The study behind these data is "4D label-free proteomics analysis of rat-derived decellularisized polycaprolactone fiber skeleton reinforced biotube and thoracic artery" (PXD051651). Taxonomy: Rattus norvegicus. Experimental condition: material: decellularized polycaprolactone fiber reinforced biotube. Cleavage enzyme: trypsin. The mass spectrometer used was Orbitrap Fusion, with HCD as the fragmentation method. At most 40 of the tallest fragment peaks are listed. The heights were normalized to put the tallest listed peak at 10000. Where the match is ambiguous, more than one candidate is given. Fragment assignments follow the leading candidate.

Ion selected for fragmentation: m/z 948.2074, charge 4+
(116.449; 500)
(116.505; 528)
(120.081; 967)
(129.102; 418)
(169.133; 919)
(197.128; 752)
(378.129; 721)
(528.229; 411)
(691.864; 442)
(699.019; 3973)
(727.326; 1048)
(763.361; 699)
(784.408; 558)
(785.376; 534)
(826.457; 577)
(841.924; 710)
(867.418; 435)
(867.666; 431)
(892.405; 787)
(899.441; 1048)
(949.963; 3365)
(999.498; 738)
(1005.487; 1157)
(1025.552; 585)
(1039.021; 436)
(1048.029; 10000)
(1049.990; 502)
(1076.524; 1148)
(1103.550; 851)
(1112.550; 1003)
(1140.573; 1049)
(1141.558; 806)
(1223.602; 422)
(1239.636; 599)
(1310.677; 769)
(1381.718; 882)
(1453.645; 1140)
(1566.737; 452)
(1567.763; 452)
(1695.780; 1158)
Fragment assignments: [(826.457, "y(7)"), (1025.552, "y(9) +QA"), (1140.573, "y(10) +D"), (1239.636, "y(11) +V"), (1310.677, "y(12) +A"), (1381.718, "y(13) +A"), (784.408, "y(15) 2+ +SV"), (841.924, "y(16) 2+ +D"), (899.441, "y(17) 2+ +D"), (949.963, "y(18) 2+ +T"), (999.498, "y(19) 2+ +V"), (1048.029, "y(20) 2+ +P"), (699.019, "y(20) 3+"), (1112.550, "y(21) 2+ +E"), (763.361, "b(6)"), (892.405, "b(7) +E"), (1005.487, "b(8) +L"), (1076.524, "b(9) +A"), (1223.602, "b(10) +F"), (1453.645, "b(12) +DD"), (727.326, "b(12) 2+"), (1566.737, "b(13) +L"), (1695.780, "b(14) +E"), (1039.021, "y(20)-H2O 2+"), (1103.550, "y(21)-H2O 2+"), (169.133, "int(PV-CO)"), (197.128, "int(PV)"), (378.129, "int(FDD)"), (528.229, "int(PVTDD)"), (120.081, "F immonium")]
Candidates, best first:
#1 YKEDNIELAFDDLEPVTDDSVAAVDQASHQSLVR (very high)
Mods: none
Monoisotopic mass: 3788.8017 Da
Precursor mass error: -0.3 ppm
Explained intensity: 89%
Backbone bonds with an ion: 19 of 33
Protein's organism: Rattus norvegicus
Neutral mass: 3788.800 Da
Order not fixed by the main ion series: Y1-I6, S20-V21, Q26-A27, S28-R34